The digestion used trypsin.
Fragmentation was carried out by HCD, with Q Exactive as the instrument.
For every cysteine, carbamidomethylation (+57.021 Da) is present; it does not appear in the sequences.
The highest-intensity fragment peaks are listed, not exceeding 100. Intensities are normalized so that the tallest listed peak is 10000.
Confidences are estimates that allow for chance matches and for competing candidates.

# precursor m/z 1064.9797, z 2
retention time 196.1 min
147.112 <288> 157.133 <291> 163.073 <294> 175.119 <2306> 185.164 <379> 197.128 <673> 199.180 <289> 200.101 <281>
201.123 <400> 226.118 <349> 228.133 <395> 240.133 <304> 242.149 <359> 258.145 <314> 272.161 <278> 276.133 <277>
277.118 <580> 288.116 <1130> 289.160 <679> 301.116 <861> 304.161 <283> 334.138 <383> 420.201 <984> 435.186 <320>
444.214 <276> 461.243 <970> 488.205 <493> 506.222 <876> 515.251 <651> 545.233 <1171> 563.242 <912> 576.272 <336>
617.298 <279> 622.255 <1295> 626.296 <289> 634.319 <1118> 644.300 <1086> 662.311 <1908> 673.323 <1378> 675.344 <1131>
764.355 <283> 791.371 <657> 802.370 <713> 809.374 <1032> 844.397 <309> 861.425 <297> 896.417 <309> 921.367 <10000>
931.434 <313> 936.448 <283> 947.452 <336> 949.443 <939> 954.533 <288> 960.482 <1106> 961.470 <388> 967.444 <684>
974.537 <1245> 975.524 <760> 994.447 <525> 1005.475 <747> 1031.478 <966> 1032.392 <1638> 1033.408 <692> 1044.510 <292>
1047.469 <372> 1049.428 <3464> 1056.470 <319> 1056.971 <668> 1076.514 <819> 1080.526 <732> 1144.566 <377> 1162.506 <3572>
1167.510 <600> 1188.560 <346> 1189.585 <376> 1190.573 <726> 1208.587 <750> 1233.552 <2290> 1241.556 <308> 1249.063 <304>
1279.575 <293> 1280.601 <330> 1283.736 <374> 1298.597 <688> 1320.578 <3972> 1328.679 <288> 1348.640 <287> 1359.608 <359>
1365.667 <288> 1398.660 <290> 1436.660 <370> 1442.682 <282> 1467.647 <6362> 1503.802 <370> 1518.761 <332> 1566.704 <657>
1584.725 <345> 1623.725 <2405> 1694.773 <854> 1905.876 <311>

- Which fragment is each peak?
  y1 175.119 | y3 289.160 | y4 420.201 | y6 622.255 | y9 921.367 | y10 1049.428 | y11 1162.506 | y12 1233.552 | y13 1320.578 | y14 1467.647 | y15 1566.704 | y16 1623.725 | y17 1694.773 | b3 288.116 | b4 435.186 | b5 506.222 | b6 563.242 | b7 662.311 | b8 809.374 | b9 896.417 | b10 967.444 | b11 1080.526 | b12 1208.587 | y10-17 1032.392 | b5-18 488.205 | b6-18 545.233 | b7-18 644.300 | b8-18 791.371 | b10-18 949.443 | b12-18 1190.573 | a7 634.319 | precursor-17^2+ 1056.470 | int QP 226.118 | int AGV 228.133 | int IQ 242.149 | int SAI 272.161 | int FAG 276.133 | int EF 277.118 | int GEF 334.138 | precursor-17^2+ iso1 1056.971

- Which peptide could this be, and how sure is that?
  - TGEFAGVFSAIQPSDSDMGGR (99%)

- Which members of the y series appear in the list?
  y1, y3, y4, y6, y9, y10, y11, y12, y13, y14, y15, y16 and y17.

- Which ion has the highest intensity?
  Peak m/z 921.367 -> y9: the last 9 residues (PSDSDMGGR), charge 1+.

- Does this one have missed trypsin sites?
  None present.